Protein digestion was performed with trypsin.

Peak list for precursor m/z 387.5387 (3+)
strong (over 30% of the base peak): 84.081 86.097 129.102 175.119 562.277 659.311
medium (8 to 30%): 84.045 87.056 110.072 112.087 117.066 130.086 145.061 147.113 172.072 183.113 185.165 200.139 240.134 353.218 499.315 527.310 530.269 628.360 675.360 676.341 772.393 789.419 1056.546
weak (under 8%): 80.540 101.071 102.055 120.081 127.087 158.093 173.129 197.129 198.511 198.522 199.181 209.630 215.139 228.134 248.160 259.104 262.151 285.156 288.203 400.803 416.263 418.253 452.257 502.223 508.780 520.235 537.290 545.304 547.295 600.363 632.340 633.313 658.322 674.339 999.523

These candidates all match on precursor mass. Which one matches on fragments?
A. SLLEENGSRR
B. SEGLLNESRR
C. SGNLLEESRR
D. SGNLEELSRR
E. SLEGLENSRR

Candidate C.

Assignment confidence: 99%
Annotation: 84.045 = immonium E-18, 86.097 = immonium L/I, 87.056 = immonium N, 102.055 = immonium E, 112.087 = immonium R-17, 117.066 = a2, 145.061 = b2, 158.093 = y1-17, 172.072 = internal GN, 175.119 = y1, 200.139 = internal NL-28, 209.630 = y3^2, 228.134 = internal NL, 259.104 = b3, 285.156 = internal GNL, 418.253 = y3, 502.223 = internal EESR, 508.780 = y8^2, 530.269 = y4-17, 537.290 = y9^2, 547.295 = y4, 658.322 = y5-18, 659.311 = y5-17, 676.341 = y5, 772.393 = y6-17, 789.419 = y6, 999.523 = y8-17, 1056.546 = y9-17